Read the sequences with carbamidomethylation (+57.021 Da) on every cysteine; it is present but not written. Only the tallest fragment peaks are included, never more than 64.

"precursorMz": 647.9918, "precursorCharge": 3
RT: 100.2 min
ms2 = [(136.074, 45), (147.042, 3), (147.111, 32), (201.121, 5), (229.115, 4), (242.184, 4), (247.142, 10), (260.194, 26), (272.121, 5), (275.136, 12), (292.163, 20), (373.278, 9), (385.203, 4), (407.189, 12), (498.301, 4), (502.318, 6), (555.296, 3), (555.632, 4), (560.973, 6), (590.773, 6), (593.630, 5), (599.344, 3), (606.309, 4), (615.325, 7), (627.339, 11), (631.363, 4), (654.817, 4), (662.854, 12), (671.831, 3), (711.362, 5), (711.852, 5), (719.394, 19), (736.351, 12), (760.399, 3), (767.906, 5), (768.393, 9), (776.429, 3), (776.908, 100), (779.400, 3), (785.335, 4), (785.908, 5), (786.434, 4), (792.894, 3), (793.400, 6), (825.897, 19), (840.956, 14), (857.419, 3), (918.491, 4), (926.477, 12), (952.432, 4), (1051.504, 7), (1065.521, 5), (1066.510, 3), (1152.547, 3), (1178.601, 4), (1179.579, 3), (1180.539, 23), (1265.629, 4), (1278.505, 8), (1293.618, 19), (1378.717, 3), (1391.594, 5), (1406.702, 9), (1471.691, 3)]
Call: YKDIIRQPS(+79.97)EEEIIK with an M+1 precursor
Posterior probability: 0.90
Modified residues: phosphorylation on S9 | Formula: C83H138N21O30P | Calculated monoisotopic mass: 1939.9656 Da
Ion assignments:
136.074  immonium Y
147.111  y1
242.184  y2-H2O
260.194  y2
275.136  b2-NH3
292.163  b2
373.278  y3
407.189  b3
498.301  int. DIIR
502.318  y4
631.363  y5
760.399  y6
926.477  y8-H3PO4

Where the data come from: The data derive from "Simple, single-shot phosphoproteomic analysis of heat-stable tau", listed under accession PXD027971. Organisms in this study: Macaca mulatta and Rattus norvegicus. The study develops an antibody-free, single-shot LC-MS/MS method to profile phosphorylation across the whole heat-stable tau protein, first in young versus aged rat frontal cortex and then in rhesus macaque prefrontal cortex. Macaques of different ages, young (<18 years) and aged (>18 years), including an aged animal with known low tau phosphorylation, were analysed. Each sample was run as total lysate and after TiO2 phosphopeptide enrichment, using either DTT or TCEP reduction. Conditions of this sample: material: dorsolateral prefrontal cortex; time: 7 years of age; age group: young; extract: heat-stable fraction, TiO2 phosphopeptide enrichment. Peptides were generated by digestion with trypsin. Mass spectrometer used: Q Exactive.